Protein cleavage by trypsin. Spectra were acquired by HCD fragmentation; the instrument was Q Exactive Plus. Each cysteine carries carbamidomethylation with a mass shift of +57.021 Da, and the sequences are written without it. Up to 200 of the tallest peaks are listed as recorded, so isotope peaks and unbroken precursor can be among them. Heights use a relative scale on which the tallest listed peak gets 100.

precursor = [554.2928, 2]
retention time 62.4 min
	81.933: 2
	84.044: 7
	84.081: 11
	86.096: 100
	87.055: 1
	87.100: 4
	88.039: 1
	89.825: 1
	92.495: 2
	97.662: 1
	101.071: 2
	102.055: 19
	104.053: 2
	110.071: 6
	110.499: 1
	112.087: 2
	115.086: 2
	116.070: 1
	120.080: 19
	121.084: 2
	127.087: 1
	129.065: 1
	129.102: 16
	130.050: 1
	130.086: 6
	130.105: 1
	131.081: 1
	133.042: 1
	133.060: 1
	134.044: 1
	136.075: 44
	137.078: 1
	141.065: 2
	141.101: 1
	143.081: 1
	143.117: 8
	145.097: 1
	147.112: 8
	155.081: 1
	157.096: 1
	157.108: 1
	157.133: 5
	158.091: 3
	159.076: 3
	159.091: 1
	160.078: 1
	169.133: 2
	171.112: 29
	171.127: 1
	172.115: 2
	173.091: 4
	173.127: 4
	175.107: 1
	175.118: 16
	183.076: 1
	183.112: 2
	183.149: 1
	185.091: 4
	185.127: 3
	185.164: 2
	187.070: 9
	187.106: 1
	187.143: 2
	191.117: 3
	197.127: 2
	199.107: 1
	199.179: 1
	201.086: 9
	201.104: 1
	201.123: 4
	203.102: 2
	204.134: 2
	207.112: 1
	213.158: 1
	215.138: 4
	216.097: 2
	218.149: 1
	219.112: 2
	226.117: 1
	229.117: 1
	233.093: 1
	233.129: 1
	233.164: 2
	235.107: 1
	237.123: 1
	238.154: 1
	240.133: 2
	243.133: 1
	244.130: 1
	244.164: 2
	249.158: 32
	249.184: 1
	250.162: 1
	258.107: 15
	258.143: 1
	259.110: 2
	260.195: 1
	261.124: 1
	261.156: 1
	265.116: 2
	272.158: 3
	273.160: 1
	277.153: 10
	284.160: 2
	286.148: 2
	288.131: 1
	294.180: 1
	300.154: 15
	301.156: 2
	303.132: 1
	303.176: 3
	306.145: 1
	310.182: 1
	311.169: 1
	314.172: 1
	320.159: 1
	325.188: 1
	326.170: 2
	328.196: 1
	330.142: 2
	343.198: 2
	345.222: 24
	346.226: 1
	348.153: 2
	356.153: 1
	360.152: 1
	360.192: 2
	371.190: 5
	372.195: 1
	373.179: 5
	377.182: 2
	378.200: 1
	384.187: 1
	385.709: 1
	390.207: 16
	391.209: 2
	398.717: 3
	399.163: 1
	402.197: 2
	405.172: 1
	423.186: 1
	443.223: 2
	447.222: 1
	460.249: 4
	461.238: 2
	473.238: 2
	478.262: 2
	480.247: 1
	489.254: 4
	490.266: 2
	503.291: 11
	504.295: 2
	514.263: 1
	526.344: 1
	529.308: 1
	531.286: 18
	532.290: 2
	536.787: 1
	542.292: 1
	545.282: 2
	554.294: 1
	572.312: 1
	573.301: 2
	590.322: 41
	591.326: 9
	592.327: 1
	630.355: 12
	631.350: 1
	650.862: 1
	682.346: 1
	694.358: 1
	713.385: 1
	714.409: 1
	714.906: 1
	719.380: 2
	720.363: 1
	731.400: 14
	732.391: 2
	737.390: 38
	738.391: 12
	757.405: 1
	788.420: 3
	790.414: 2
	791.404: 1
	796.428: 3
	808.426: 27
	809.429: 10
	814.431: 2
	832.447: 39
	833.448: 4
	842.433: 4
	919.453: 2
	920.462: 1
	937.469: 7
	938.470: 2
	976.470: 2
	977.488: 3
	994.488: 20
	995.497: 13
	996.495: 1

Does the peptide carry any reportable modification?
Nope.

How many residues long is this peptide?
Length: 10 residues.

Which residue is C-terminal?
Arginine, written R.

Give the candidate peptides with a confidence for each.
LGEAFSISQR
Chance of being right: 0.99

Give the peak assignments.
84.044 Imm-E-H2O, 86.096 Imm-L/I, 87.100 Imm-L/I 13C, 101.071 Imm-Q, 102.055 Imm-E, 112.087 Imm-R-NH3, 120.080 Imm-F, 121.084 Imm-F 13C, 143.117 a2, 157.108 y1-H2O, 158.091 y1-NH3, 159.076 internal GE-CO, 160.078 internal GE-CO 13C, 171.112 b2, 172.115 b2 13C, 173.091 internal EA-CO, 173.127 internal SI-CO, 175.118 y1, 183.076 internal EA-H2O, 183.112 internal SI-H2O, 187.070 internal GE, 191.117 internal AF-CO, 201.086 internal EA, 201.123 internal SI, 207.112 internal FS-CO, 216.097 internal SQ, 219.112 internal AF, 235.107 internal FS, 258.107 internal GEA, 259.110 internal GEA 13C, 272.158 a3, 286.148 y2-NH3, 288.131 internal AFS-H2O, 300.154 b3, 301.156 b3 13C, 303.176 y2, 306.145 internal AFS, 330.142 internal EAF-H2O, 343.198 a4, 348.153 internal EAF, 360.192 y6-H2O 2+, 371.190 b4, 372.195 y3-H2O, 373.179 y3-NH3, 390.207 y3, 391.209 y3 13C, 405.172 internal GEAF, 503.291 y4, 504.295 y4 13C, 545.282 p-H2O 2+, 572.312 y5-H2O, 573.301 y5-NH3, 590.322 y5, 591.326 y5 13C, 592.327 y5 13C2, 719.380 y6-H2O, 720.363 y6-NH3, 737.390 y6, 738.391 y6 13C, 790.414 y7-H2O, 791.404 y7-NH3, 808.426 y7, 809.429 y7 13C, 919.453 y8-H2O, 920.462 y8-H2O 13C, 937.469 y8, 938.470 y8 13C, 976.470 y9-H2O, 994.488 y9, 995.497 y9 13C, 996.495 y9 13C2

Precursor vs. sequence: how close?
Calc. m/z 554.2933, error -0.9 ppm.